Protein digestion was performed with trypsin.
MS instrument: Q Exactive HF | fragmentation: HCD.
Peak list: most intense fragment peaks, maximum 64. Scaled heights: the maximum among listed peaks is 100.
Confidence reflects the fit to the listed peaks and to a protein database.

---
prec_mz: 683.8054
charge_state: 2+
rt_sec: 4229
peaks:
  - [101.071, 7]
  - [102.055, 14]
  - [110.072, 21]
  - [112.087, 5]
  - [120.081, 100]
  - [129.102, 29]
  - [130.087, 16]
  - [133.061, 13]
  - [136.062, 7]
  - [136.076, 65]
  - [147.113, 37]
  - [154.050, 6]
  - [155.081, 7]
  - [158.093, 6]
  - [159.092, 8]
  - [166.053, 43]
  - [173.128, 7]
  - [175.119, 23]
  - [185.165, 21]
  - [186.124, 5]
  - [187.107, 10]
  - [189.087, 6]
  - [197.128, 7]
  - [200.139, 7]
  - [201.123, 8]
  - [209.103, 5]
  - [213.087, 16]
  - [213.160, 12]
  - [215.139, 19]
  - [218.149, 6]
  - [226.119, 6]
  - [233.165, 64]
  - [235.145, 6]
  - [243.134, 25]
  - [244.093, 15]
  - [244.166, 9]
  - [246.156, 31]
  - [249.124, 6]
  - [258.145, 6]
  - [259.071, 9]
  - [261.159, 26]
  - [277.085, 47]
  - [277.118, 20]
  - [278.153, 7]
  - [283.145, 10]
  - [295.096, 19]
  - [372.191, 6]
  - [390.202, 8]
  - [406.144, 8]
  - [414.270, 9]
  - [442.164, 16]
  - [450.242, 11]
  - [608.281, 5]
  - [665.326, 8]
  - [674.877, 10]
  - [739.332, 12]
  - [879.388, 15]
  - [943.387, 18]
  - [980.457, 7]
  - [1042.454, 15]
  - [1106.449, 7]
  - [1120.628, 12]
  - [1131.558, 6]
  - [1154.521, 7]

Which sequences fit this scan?
LFYGM(ox)SSDTAMK
Match confidence: firm

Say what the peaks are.
mz,ion
120.081,imm F
129.102,y1-H2O
130.087,y1-NH3
136.076,imm Y
147.113,y1
233.165,a2
261.159,b2
278.153,y2
450.242,y4
739.332,y7
879.388,y9-CH4SO
943.387,y9
1042.454,y10-CH4SO
1106.449,y10

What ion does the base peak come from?
m/z 120.081: imm F, the immonium ion of phenylalanine.

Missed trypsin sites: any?
Zero missed sites.

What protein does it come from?
GMP reductase (gmpr-1, O16294, Caenorhabditis elegans), residues 266 to 277.